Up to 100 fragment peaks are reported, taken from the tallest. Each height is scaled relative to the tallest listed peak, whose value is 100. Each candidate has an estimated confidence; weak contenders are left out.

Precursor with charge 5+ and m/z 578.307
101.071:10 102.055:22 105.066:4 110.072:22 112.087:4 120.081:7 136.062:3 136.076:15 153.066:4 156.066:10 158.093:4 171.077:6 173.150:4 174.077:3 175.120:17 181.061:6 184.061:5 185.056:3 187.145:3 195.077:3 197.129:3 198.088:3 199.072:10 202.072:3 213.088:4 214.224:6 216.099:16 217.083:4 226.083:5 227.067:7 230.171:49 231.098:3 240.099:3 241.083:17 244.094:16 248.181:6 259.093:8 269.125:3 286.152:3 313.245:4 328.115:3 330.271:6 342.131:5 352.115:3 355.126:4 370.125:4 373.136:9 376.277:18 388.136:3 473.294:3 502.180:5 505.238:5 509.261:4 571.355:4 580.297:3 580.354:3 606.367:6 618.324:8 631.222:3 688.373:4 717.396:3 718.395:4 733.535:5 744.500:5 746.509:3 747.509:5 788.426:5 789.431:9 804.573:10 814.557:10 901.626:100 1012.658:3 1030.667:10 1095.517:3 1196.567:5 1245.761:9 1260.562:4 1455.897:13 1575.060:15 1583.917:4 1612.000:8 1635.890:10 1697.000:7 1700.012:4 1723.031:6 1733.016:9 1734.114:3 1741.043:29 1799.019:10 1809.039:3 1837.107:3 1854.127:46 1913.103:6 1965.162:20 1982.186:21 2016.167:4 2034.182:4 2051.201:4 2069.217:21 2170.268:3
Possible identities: {"NEEEESTSQIERPLSQEPAK(tmt)K(tmt)": "confident, 99%"}
Elemental formula: C116[13C]8H205N31[15N]2O45 | Calculated mass: 2886.4976 Da | Share of listed intensity explained: 61% | Taxon: Homo sapiens
Fragment matches: y4 at 901.626; intact tag at 230.171; y12 at 1854.127; y11 at 1741.043; imm E at 102.055; y13 at 1982.186; y14 at 2069.217; y13-NH3 at 1965.162; y1 at 376.277; int(EE-H2O) at 241.083; a2 at 216.099; b2 at 244.094; y9 at 1455.897; imm Q at 101.071; y3 at 804.573; y5 at 1030.667; int(ES-H2O) at 199.072; b3 at 373.136; y7 at 1245.761; y10 at 1612.000; int(EE) at 259.093; b2-NH3 at 227.067; y11-H2O at 1723.031; b4 at 502.180; b2-H2O at 226.083; y2 at 733.535; b3-H2O at 355.126; int(ES) at 217.083; y6-NH3++ at 571.355; y14-H2O at 2051.201; int(EEE-H2O) at 370.125; imm R-NH3 at 112.087; int(EEE) at 388.136; int(EE-CO) at 231.098; y15 at 2170.268; int(ER) at 286.152; y12-NH3 at 1837.107; y5-H2O at 1012.658; b5 at 631.222

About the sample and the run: Species of origin: Homo sapiens. Sample conditions: strain: iPSC line with NKX2-1 GFP and SFTPC tdTomato reporters; material: iPSC-derived alveolar epithelial type 2 cells; genotype: doxycycline-inducible KRAS G12D in AAVS1; extract: whole proteome; tmt mix: doxycycline vs vehicle. Protease used: trypsin. Tandem mass spectra were obtained on Q Exactive HF-X. Processing: isotope clusters collapsed and converted to charge 1; other peaks left as measured.